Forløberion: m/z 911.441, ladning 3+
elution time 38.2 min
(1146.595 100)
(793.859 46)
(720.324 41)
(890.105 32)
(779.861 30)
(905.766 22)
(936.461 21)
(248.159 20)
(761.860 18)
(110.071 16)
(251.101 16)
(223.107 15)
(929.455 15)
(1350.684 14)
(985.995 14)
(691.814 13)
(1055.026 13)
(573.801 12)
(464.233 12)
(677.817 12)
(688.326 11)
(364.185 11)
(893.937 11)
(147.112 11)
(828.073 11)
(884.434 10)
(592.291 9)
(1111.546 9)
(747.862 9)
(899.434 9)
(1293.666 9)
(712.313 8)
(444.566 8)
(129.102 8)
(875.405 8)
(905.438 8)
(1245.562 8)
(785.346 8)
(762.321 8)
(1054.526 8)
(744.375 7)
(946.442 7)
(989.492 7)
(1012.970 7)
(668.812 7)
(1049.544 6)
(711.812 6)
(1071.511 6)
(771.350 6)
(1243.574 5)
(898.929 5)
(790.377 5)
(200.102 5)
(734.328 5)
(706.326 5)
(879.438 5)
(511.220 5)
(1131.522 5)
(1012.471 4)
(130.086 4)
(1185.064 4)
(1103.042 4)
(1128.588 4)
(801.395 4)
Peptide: SYLM[+15.9949]NHLAGQNHGFPLGSTVQSETK - 99%
Modified residues: oxidation on M4
Explained intensity: 83%
Bonds covered: 19 of 24
Order not fixed by the main ion series: S1-Y2, G9-Q10, S18-V20, S22-E23
Peak assignments:
(1146.595 100) (y11)
(793.859 46) (b14 2+)
(720.324 41) (b13 2+)
(890.105 32) (precursor-CH4SO 3+)
(779.861 30) (unassigned)
(905.766 22) (precursor-NH3 3+)
(936.461 21) (y9)
(248.159 20) (y2)
(761.860 18) (unassigned)
(110.071 16) (imm(H))
(251.101 16) (b2)
(223.107 15) (a2)
(929.455 15) (y18 2+)
(1350.684 14) (y13)
(985.995 14) (y19 2+)
(691.814 13) (b12 2+)
(1055.026 13) (y20 2+ isotope)
(573.801 12) (y11 2+)
(464.233 12) (y4)
(677.817 12) (unassigned)
(688.326 11) (unassigned)
(364.185 11) (b3)
(893.937 11) (y17 2+)
(147.112 11) (y1)
(828.073 11) (y23 3+)
(884.434 10) (unassigned)
(592.291 9) (y5)
(1111.546 9) (y21 2+)
(747.862 9) (unassigned)
(899.434 9) (b16 2+ isotope)
(1293.666 9) (y12)
(712.313 8) (b13-NH3 2+ isotope)
(444.566 8) (unassigned)
(129.102 8) (y1-H2O)
(875.405 8) (b7)
(905.438 8) (precursor-H2O 3+)
(1245.562 8) (b11)
(785.346 8) (b14-NH3 2+)
(762.321 8) (b6)
(1054.526 8) (y20 2+)
(744.375 7) (y14 2+)
(946.442 7) (b8)
(989.492 7) (unassigned)
(1012.970 7) (b19-NH3 2+)
(668.812 7) (unassigned)
(1049.544 6) (y10)
(711.812 6) (b13-NH3 2+)
(1071.511 6) (unassigned)
(771.350 6) (unassigned)
(1243.574 5) (unassigned)
(898.929 5) (b16 2+)
(790.377 5) (y22 3+)
(200.102 5) (unassigned)
(734.328 5) (a6)
(706.326 5) (unassigned)
(879.438 5) (y8)
(511.220 5) (b4)
(1131.522 5) (b10)
(1012.471 4) (b19-H2O 2+)
(130.086 4) (y1-NH3)
(1185.064 4) (y22 2+)
(1103.042 4) (y21-NH3 2+)
(1128.588 4) (y11-H2O)
(801.395 4) (y15 2+)

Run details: This one is from Homo sapiens. Sample details: clinical group: histologically normal; time: adult; material: esophagus; extract: SDS-PAGE gel protein fractionation; method: gel fractionation, LTQ Orbitrap Velos; fraction: 20. Digest: trypsin. The fragments were produced by HCD.